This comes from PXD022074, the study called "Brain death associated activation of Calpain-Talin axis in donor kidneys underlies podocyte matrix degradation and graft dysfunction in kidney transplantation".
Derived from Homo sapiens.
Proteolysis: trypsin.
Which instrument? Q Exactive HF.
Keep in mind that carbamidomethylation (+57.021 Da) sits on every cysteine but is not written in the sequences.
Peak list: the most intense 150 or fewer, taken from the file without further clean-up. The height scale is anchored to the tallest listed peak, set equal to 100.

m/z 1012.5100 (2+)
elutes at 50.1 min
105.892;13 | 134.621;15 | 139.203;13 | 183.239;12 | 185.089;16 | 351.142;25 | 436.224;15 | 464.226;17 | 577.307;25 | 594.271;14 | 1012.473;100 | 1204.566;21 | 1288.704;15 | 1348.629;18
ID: (fo)-HANLLVGSPSALSDQTTER
Reliability: very weak
Other candidates: nothing close
Measured neutral mass: 2023.005 Da
Assigned peaks:
351.142	b3
464.226	b4
577.307	b5
594.271	y11-NH3++
1204.566	y11
1348.629	y13